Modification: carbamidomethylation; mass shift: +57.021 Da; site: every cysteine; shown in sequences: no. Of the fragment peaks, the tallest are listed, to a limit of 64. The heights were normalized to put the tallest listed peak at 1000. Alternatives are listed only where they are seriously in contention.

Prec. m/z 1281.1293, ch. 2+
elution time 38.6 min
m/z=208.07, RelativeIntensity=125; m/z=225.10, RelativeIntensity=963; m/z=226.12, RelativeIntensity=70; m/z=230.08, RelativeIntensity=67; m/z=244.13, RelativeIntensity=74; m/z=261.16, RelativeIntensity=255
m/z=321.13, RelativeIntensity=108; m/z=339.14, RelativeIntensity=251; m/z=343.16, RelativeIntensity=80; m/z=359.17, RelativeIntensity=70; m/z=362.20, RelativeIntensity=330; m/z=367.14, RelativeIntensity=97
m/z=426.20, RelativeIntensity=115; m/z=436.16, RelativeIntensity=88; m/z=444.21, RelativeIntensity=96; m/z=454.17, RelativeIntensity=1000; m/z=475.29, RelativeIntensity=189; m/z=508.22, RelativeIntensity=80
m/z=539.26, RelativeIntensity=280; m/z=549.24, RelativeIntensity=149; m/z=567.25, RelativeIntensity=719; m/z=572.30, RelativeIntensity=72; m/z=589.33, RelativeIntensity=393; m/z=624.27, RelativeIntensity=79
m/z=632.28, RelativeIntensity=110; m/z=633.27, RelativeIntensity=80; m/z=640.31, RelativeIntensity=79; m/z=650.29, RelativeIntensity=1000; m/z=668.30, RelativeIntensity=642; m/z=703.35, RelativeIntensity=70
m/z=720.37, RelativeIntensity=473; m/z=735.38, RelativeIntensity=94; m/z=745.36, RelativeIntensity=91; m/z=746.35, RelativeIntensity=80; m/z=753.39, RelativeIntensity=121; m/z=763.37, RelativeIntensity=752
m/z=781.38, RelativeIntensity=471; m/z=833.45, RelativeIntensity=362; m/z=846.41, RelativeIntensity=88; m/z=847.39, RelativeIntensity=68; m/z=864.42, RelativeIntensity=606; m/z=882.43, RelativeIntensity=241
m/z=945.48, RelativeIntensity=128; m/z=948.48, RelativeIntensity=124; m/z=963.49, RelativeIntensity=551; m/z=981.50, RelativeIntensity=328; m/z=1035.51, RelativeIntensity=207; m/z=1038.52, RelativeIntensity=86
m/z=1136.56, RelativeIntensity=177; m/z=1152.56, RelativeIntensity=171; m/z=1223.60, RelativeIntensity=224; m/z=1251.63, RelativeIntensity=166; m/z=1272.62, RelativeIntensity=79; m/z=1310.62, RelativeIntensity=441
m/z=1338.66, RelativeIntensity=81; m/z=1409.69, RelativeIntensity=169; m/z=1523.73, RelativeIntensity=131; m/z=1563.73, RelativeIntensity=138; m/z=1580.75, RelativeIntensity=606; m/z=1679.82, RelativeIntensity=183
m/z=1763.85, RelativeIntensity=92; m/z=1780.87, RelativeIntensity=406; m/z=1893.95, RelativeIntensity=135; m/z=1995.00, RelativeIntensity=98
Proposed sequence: SHNDLTITVGNVSSTSDIMNLTNK (confident)
Formula: C105H177N31O41S
Precursor mass error: +0.1 ppm
Bonds covered: 21 of 23
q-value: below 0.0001
Species: Flavobacterium johnsoniae
Measured neutral mass: 2560.244 Da
Explained peaks:
- 225.10: b2
- 230.08: ND internal
- 244.13: y2-NH3
- 261.16: y2
- 321.13: b3-H2O
- 339.14: b3
- 343.16: NDL internal
- 359.17: IMN internal
- 362.20: y3
- 367.14: HND internal
- 436.16: b4-H2O
- 444.21: NDLT internal
- 454.17: b4
- 475.29: y4
- 539.26: a5
- 549.24: b5-H2O
- 567.25: b5
- 572.30: y5-NH3
- 589.33: y5
- 640.31: a6
- 650.29: b6-H2O
- 668.30: b6
- 703.35: y6-NH3
- 720.37: y6
- 753.39: a7
- 763.37: b7-H2O
- 781.38: b7
- 833.45: y7
- 864.42: b8-H2O
- 882.43: b8
- 948.48: y8
- 963.49: b9-H2O
- 981.50: b9
- 1035.51: y9
- 1038.52: b10
- 1136.56: y10
- 1152.56: b11
- 1223.60: y11
- 1251.63: b12
- 1272.62: prec-NH3++
- 1310.62: y12
- 1338.66: b13
- 1409.69: y13
- 1523.73: y14
- 1563.73: y15-NH3
- 1580.75: y15
- 1679.82: y16
- 1763.85: y17-NH3
- 1780.87: y17
- 1893.95: y18
- 1995.00: y19

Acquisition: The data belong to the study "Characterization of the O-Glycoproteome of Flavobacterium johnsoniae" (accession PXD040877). The sample is from Flavobacterium johnsoniae UW101. The sample: strain: UW101; extract: SDS-PAGE gel bands, trypsin digest. Cleaved with trypsin. The spectra were recorded on Orbitrap Fusion Lumos.